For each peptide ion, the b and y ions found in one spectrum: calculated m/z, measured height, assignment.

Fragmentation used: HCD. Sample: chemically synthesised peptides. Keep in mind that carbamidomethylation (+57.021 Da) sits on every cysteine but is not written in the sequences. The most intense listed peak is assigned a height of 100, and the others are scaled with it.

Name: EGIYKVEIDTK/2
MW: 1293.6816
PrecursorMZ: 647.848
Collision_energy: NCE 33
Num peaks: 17
147.113 20 y1
187.071 31 b2
248.160 100 y2
300.155 40 b3
363.187 15 y3
463.219 7 b4
476.271 11 y4
498.274 13 y8^2
583.327 21 y10^2
605.314 16 y5
690.382 21 b6
704.383 44 y6
819.425 16 b7
832.477 33 y7
932.509 6 b8
995.541 30 y8
1047.536 24 b9

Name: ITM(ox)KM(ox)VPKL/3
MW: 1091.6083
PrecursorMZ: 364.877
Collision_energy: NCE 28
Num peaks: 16
132.102 21 y1
179.128 2 y3^2
215.139 25 b2
260.197 27 y2
319.156 1 b5^2
357.250 69 y3
366.228 7 y6^2
439.746 25 y7^2
456.318 12 y4
481.264 16 b8^2
490.269 100 b4
603.353 12 y5
637.305 3 b5
731.448 33 y6
736.373 1 b6
878.484 1 y7

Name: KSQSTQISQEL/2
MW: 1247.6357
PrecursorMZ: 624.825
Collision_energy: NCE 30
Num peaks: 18
132.102 61 y1
216.134 12 b2
261.145 26 y2
330.669 7 b6^2
344.193 8 b3
387.211 8 b7^2
389.203 16 y3
430.727 17 b8^2
431.225 12 b4
476.235 10 y4
494.757 11 b9^2
532.273 16 b5
589.319 6 y5
660.331 53 b6
773.415 100 b7
860.447 49 b8
988.506 60 b9
1117.548 27 b10

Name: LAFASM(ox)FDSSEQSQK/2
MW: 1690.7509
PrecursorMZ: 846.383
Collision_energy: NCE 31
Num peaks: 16
147.113 35 y1
185.128 83 b2
275.171 8 y2
332.197 79 b3
362.203 22 y3
403.234 24 b4
490.266 13 b5
645.269 11 y11^2
680.788 9 y12^2
754.322 9 y13^2
908.396 67 y8
1055.464 100 y9
1202.503 41 b11
1289.531 54 y11
1360.568 34 y12
1507.637 8 y13

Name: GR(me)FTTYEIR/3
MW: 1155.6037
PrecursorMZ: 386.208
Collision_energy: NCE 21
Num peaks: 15
175.119 8 y1
228.146 4 b2
238.634 2 b4^2
288.203 49 y2
289.158 5 b5^2
290.658 29 y4^2
341.182 4 y5^2
370.690 2 b6^2
375.214 7 b3
417.246 100 y3
476.262 25 b4
577.309 53 b5
580.309 86 y4
681.357 14 y5
740.373 8 b6

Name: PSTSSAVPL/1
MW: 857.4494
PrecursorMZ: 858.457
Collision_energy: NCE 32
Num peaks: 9
185.092 10 b2
229.155 24 y2
286.140 20 b3
328.223 4 y3
373.172 23 b4
460.204 18 b5
531.241 100 b6
630.309 54 b7
727.362 3 b8

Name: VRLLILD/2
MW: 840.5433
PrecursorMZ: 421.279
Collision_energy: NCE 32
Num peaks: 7
134.045 19 y1
247.129 17 y2
256.177 5 b2
369.261 6 b3
482.345 48 b4
595.429 100 b5
708.513 15 b6

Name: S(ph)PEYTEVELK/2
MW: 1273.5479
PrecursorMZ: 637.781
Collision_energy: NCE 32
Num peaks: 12
147.113 23 y1
260.197 27 y2
265.058 7 b2
389.239 12 y3
394.101 10 b3
488.308 13 y4
554.282 25 y9^2
617.350 11 y5
718.398 36 y6
881.461 100 y7
1010.504 18 y8
1107.557 7 y9

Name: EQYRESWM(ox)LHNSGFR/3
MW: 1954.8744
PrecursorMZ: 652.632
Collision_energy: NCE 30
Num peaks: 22
175.119 17 y1
258.108 9 b2
359.175 57 y6^2
379.209 8 y3
415.717 16 y7^2
466.241 33 y4
489.235 3 y8^2
490.217 7 b7^2
563.735 11 b8^2
580.284 100 y5
582.274 3 y9^2
625.790 3 y10^2
688.806 10 b10^2
706.315 7 b5
717.343 68 y6
745.828 9 b11^2
793.348 13 b6
830.427 35 y7
849.894 15 y13^2
979.427 22 b7
1126.462 16 b8
1239.546 16 b9

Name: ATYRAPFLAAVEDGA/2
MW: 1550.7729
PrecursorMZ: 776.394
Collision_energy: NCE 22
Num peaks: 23
147.076 9 y2
262.103 21 y3
391.146 44 y4
490.214 33 y5
492.257 7 b4
496.272 38 b9^2
531.790 100 b10^2
561.251 25 y6
563.294 15 b5
581.324 58 b11^2
632.289 10 y7
645.846 25 b12^2
690.351 4 y13^2
703.359 22 b13^2
731.870 23 b14^2
745.373 8 y8
807.415 14 b7
920.499 31 b8
989.494 5 y10
991.536 49 b9
1062.573 68 b10
1161.641 64 b11
1290.684 20 b12

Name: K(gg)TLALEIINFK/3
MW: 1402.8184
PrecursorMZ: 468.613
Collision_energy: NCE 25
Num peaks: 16
147.113 10 y1
261.158 6 y4^2
294.181 26 y2
317.700 21 y5^2
385.724 8 b6^2
408.224 50 y3
438.763 5 y7^2
457.277 19 b3
521.308 100 y4
528.314 93 b4
634.392 96 y5
641.398 74 b5
763.435 61 y6
770.441 82 b6
876.519 16 y7
883.525 15 b7

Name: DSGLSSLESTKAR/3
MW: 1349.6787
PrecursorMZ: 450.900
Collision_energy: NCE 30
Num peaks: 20
175.119 10 y1
203.066 19 b2
246.156 6 y2
260.088 12 b3
281.669 4 y5^2
346.190 6 y6^2
373.172 1 b4
374.251 6 y3
402.732 22 y7^2
446.248 30 y8^2
475.299 11 y4
489.764 100 y9^2
546.306 15 y10^2
562.331 48 y5
574.817 38 y11^2
618.333 4 y12^2
691.373 53 y6
804.457 20 y7
891.489 13 y8
978.521 17 y9

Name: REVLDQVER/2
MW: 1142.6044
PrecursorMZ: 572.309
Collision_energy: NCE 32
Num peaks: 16
175.119 59 y1
286.151 7 b2
304.162 3 y2
371.198 3 b6^2
385.219 6 b3
403.230 4 y3
498.303 10 b4
531.289 88 y4
613.330 100 b5
646.315 10 y5
741.389 37 b6
759.400 14 y6
840.457 21 b7
858.468 23 y7
969.500 42 b8
987.511 30 y8